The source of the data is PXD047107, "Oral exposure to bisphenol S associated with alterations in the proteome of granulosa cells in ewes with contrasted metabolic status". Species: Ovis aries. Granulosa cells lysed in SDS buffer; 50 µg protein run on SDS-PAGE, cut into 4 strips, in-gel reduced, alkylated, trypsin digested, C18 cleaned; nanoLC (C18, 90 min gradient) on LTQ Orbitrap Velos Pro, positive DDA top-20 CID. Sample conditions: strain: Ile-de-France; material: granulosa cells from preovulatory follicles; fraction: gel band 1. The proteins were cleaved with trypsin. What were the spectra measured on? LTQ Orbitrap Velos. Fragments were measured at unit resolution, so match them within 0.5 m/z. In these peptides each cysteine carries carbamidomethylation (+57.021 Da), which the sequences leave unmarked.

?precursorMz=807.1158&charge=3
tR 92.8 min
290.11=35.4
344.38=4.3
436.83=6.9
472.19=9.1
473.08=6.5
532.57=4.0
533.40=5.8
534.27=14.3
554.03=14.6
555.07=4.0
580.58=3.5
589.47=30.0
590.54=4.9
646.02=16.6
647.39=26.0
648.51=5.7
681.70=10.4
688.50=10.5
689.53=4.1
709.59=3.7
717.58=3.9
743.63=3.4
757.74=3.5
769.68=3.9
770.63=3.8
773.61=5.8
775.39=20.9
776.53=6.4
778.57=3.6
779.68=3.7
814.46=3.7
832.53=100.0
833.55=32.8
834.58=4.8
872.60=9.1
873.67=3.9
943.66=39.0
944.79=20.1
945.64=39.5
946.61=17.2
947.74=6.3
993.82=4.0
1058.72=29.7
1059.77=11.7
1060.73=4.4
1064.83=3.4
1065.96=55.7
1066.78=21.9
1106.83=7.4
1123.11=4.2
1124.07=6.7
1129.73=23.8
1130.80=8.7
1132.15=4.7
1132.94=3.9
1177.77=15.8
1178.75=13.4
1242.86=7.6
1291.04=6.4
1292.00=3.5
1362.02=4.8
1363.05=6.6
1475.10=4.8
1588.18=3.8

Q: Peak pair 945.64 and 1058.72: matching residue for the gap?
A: Gap 113.08: leucine or isoleucine (L/I), residue mass 113.08.

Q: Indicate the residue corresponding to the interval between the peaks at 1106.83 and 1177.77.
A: Measured gap 70.94 versus residue mass 71.04: a match to alanine (A).

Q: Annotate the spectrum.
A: 290.11 y2; 534.27 y4; 647.39 y5; 775.39 y6; 832.53 y7; 945.64 y8; 1058.72 y9; 1129.73 y10; 1242.86 y11; 1132.15 y21++; 688.50 b6; 872.60 b8; 436.83 b8++; 472.19 b9++; 1106.83 b10; 554.03 b10++; 1177.77 b11; 646.02 b12++; 681.70 b13++; 1588.18 b15; 1065.96 b20++; 814.46 y7-H2O; 580.58 b11-H2O++; 773.61 a7; 589.47 b11++ or a5; 943.66 b9 or b18++; 689.53 b6 13C; 776.53 y6 13C; 833.55 y7 13C; 873.67 b8 13C; 946.61 y8 13C; 1059.77 y9 13C; 1130.80 y10 13C; 1178.75 b11 13C

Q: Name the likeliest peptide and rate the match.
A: RPYTVAIAAYALALLGKLEDDR, probability 99%

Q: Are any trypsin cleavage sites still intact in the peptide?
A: 1, namely after K17.

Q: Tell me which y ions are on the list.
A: y2, y4, y5, y6, y7, y8, y9, y10, y11 and y21.

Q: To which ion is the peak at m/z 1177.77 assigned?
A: m/z 1177.77 = b11; the first 11 residues (RPYTVAIAAYA), charge 1+.

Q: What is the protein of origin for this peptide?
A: Complement C3 (JEQ12_016412, A0A836AC75), residues 1159 to 1180 (not unique: other genes encoding it, 3).